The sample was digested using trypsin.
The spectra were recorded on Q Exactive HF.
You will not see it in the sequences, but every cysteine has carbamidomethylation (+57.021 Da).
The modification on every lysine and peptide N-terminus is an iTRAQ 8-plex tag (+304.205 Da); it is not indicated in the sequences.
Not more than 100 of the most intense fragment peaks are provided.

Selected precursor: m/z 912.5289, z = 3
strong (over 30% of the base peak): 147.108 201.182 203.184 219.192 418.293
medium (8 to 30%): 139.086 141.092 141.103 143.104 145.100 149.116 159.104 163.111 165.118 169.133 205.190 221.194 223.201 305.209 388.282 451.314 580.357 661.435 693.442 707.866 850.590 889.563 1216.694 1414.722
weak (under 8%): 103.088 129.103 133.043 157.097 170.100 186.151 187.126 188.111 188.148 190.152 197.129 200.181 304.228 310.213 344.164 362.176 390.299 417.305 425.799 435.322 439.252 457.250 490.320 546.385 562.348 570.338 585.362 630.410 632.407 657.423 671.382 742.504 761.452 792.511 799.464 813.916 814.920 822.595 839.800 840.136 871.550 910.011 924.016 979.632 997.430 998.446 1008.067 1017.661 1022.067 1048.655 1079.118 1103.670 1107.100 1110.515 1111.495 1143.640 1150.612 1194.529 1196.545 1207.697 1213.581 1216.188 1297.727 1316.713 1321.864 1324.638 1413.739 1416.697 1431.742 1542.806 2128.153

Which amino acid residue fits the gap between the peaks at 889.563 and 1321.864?
That is a gap of 432.301, so it matches lysine (K) with an iTRAQ 8-plex tag (residue mass 432.300).

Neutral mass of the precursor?
The neutral mass is 2734.565 Da, from (m/z − 1.00728) × 3.

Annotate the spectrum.
y1 +K = 451.314 | y2 +E = 580.357 | y3 +L = 693.442 | y4 +V = 792.511 | y5 +P = 889.563 | y6 +K = 1321.864 | y6++ = 661.435 | b1 +L = 418.293 | b2 +K = 850.590 | b2++ = 425.799 | b3 +E = 979.632 | b3++ = 490.320 | b4++ +C = 570.338 | b6 +CD = 1414.722 | b6++ = 707.866 | b7++ +K = 924.016 | b9++ +PV = 1022.067 | y2-H2O = 562.348 | y5-H2O = 871.550 | a1 = 390.299 | a2 = 822.595 | internal PVL = 310.213 | internal PVLE = 439.252 | internal KPVL = 742.504 | immonium C(cam) = 133.043 | intact tag = 305.209

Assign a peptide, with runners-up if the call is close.
LKECCDKPVLEK (near certain, 99%)

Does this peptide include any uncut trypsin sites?
After K2; 1 in total.